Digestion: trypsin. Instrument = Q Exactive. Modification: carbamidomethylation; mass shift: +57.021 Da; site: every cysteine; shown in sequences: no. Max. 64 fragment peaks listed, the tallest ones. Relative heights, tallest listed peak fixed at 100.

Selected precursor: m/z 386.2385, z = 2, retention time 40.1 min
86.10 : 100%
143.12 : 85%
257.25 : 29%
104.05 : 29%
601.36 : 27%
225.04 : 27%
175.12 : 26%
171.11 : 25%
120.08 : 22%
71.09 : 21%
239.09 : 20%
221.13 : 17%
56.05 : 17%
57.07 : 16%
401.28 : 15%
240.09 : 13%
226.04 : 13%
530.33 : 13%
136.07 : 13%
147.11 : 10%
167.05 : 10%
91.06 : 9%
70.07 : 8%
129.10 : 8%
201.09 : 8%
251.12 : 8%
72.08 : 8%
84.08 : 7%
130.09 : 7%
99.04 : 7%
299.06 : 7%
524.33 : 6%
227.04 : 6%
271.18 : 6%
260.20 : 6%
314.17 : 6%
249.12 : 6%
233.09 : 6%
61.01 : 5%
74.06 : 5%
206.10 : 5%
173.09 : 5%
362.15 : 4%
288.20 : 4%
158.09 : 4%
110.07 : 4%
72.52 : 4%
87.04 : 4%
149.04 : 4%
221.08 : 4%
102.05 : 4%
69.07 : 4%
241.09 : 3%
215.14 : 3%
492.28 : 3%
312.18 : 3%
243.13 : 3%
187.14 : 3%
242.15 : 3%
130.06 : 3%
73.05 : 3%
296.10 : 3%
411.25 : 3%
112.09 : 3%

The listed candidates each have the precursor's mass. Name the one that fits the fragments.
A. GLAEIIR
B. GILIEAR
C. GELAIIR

Which one? A, GLAEIIR. Matched ions (b and y): 7 for A, 3 for B and 3 for C.

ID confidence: firm
Peaks accounted for:
175.12,y1
288.20,y2
401.28,y3
530.33,y4
601.36,y5
171.11,b2
242.15,b3
158.09,y1-NH3
271.18,y2-NH3
143.12,a2
173.09,internal-AE-CO
201.09,internal-AE
215.14,internal-EI-CO
243.13,internal-EI
314.17,internal-LAE
86.10,imm. L/I
102.05,imm. E
112.09,imm. R-NH3